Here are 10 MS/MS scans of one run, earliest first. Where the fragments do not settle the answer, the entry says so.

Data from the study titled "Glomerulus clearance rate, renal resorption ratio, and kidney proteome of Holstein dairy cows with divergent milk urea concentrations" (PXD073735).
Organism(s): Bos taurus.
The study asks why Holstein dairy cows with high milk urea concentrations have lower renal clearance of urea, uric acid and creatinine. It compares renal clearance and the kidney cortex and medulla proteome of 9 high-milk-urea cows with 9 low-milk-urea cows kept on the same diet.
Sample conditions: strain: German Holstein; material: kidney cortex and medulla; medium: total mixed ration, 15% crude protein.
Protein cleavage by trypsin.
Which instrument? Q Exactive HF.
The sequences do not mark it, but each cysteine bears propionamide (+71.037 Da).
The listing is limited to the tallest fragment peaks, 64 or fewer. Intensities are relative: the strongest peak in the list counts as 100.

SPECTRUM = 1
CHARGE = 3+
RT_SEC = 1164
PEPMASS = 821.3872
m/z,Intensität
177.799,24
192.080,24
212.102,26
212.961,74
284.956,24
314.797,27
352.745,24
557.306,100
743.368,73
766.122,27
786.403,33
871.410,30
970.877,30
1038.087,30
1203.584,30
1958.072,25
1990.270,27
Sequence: KLSESPGSPNSSSSGTSQGEPSPTR selected as M+1
Estimated confidence: low
Other candidates: none
Peaks accounted for: y5 = 557.306; y7 = 743.368; b8 = 786.403; y8 = 871.410

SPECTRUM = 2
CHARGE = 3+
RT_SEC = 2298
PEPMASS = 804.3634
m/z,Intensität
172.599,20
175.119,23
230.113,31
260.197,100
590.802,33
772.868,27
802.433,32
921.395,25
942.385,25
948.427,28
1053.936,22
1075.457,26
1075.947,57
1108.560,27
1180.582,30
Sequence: TQDECHIEMAPGSHAQEVDIK selected as M+2
Estimated confidence: low
Other candidates: none
Peaks accounted for: b2 = 230.113; y2 = 260.197; y11 2+ = 590.802; y7 = 802.433; b19 2+ = 1075.457; y11 = 1180.582

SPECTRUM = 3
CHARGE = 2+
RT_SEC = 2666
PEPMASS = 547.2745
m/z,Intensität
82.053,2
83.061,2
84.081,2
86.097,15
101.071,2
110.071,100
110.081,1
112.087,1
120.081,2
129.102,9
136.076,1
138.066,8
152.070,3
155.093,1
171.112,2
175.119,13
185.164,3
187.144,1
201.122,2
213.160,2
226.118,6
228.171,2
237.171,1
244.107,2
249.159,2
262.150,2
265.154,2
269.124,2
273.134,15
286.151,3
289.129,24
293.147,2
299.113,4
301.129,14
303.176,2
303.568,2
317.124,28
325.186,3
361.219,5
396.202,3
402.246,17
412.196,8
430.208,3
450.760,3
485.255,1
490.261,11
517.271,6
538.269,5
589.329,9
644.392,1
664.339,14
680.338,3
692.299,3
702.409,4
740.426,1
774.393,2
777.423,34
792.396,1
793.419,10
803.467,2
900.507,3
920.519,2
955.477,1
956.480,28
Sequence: unknown

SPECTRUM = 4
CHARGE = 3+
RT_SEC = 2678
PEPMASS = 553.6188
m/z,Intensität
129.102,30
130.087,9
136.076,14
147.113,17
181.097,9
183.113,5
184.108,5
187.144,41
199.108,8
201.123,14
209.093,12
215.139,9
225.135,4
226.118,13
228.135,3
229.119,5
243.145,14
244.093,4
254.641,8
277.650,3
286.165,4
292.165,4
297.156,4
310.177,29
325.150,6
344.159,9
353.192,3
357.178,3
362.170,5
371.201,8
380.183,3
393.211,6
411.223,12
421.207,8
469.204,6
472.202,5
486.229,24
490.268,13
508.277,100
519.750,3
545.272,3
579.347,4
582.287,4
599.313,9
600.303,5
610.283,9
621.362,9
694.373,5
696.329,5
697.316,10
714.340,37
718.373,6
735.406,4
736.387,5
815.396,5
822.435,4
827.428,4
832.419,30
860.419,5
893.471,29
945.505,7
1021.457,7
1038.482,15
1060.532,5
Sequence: NKQDLDIN(-17.03)NIPTYK
Estimated confidence: low
Other candidates: NKQDLDINN(-17.03)IPTYK [very low]
Peaks accounted for for the leading candidate: y1-H2O = 129.102; y1-NH3 = 130.087; Imm-Y = 136.076; y1 = 147.113; int. PT-H2O = 181.097; int. PT = 199.108; int. DL-CO = 201.123; b2-H2O = 225.135; b2-NH3 = 226.118; int. NI = 228.135; int. DL = 229.119; b2 = 243.145; int. QD = 244.093; y4 2+ = 254.641; y2-H2O = 292.165; y2 = 310.177; int. IN(-17.03)N = 325.150; int. PTY-H2O = 344.159; b3-H2O = 353.192; int. QDL = 357.178; int. PTY = 362.170; b3 = 371.201; y3-H2O = 393.211; y3 = 411.223; b4-NH3 = 469.204; int. QDLD = 472.202; b4 = 486.229; y4-H2O = 490.268; y4 = 508.277; b9 2+ = 519.750; b5-NH3 = 582.287; b5 = 599.313; y5 = 621.362; b6-H2O = 696.329; b6-NH3 = 697.316; b6 = 714.340; y6-NH3 = 718.373; y6 = 735.406; y7-NH3 = 815.396; b7 = 827.428; y7 = 832.419; y8 = 945.505; b9-NH3 = 1021.457; b9 = 1038.482; y9 = 1060.532

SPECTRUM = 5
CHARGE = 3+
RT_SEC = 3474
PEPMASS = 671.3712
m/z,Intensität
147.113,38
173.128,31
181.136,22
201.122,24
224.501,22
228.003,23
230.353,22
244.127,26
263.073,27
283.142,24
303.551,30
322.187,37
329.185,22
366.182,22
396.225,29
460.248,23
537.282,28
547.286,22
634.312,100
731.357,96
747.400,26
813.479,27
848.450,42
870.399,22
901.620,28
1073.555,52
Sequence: LTLNTPGQLPQTLSSPSTR selected as M+1
Estimated confidence: high
Other candidates: none
Formula: C86H147N25O30
Peaks accounted for: int. PGQL = 396.225; y4 = 460.248; y10 2+ = 537.282; y5 = 547.286; y6 = 634.312; y7 = 747.400; y8 = 848.450; y10 = 1073.555

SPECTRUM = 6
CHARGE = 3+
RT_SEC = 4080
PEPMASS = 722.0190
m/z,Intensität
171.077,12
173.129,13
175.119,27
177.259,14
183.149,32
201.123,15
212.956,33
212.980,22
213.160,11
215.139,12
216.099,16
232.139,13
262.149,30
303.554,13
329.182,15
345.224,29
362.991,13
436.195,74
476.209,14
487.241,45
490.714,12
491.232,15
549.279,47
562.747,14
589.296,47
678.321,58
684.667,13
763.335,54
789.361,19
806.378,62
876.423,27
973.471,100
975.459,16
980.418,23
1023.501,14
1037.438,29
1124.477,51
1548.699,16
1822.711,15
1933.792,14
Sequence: TNM(+15.99)LLQLDGSTPICEDIGR selected as M+1
Estimated confidence: very high
Other candidates: none
Formula: C89H151N25O33S2
Peaks accounted for: y1 = 175.119; b2 = 216.099; y2 = 232.139; y3 = 345.224; b4 = 476.209; y8 2+ = 487.241; b5 = 589.296; y6 = 763.335; y7 = 876.423; y8 = 973.471

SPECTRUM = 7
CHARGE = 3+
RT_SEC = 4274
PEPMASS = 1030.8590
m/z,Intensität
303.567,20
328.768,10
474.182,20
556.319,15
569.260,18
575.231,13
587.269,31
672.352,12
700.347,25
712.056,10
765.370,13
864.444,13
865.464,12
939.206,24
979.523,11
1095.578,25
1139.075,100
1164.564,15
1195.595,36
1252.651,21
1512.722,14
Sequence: SGEEALIIPPDAVAVDCKDPDEVVPVGQR selected as M+1
Estimated confidence: high
Other candidates: none
Formula: C133H217N35O47S
Peaks accounted for: b5 = 474.182; y5 = 556.319; b6-H2O = 569.260; b6 = 587.269; a7 = 672.352; b7 = 700.347; y10 = 1095.578; y21 2+ = 1139.075; y22 2+ = 1195.595; y13 = 1512.722

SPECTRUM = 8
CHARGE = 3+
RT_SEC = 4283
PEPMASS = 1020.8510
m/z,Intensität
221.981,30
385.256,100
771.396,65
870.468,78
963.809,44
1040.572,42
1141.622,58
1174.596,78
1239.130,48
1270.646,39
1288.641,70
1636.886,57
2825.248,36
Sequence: IGPSEVENALM(+15.99)EHPAVVETAVVSSPDPIR selected as M+1
Estimated confidence: high
Other candidates: none
Formula: C132H215N35O46S
Peaks accounted for: y3 = 385.256; y7 = 771.396; y8 = 870.468; y27 3+ = 963.809; y10 = 1040.572; y11 = 1141.622; y22 2+ = 1174.596; y23 2+ = 1239.130; y12 = 1270.646; y24 2+ = 1288.641; y16 = 1636.886

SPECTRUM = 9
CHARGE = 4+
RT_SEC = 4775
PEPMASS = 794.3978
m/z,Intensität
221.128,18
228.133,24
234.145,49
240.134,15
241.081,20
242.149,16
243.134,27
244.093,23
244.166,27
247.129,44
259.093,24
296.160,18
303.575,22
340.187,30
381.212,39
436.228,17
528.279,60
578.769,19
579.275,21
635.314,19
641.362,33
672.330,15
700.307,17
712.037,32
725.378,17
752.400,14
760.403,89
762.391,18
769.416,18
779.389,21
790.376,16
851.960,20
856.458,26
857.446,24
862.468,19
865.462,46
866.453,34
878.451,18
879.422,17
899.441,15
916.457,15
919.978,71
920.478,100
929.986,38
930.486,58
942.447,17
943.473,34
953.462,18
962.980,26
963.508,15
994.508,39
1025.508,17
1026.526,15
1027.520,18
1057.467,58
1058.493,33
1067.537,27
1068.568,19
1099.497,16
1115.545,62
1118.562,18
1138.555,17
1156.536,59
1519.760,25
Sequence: VVEKDNDVLLHWAPIEEAGDSSQIFFSK selected as M+1
Estimated confidence: very high
Other candidates: none
Formula: C144H217N35O46
Peaks accounted for: y2 = 234.145; int. AGD = 244.093; int. PIE = 340.187; y3 = 381.212; y4 = 528.279; y5 = 641.362; y6-NH3 = 752.400; b13 2+ = 760.403; y6 = 769.416; y14 2+ = 779.389; y7 = 856.458; b15 2+ = 865.462; b8 = 899.441; b16 2+ = 929.986; b16 2+ 13C = 930.486; y8 = 943.473; b17 2+ = 994.508; y27 3+ = 1025.508; y10 = 1115.545

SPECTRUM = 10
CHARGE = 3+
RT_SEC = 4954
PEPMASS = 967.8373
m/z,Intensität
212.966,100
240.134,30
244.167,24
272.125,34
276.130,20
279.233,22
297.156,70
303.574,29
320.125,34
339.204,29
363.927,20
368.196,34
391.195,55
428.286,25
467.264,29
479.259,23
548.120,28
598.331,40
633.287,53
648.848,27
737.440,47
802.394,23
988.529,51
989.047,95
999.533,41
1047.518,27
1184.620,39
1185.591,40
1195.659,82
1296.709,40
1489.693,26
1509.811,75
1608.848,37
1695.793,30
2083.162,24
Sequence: FDGVLGMGFPAQAVGGVTPVFDHILAQR selected as M+2
Estimated confidence: high
Other candidates: none
Formula: C133H203N35O36S
Peaks accounted for: int. DGV = 272.125; int. PAQ = 297.156; b3 = 320.125; int. PAQAV = 467.264; int. DHIL = 479.259; y10 2+ = 598.331; y11 2+ = 648.848; y6 = 737.440; y19 2+ = 988.529; y8 = 999.533; y23 2+ = 1184.620; y10 = 1195.659; y11 = 1296.709; y14 = 1509.811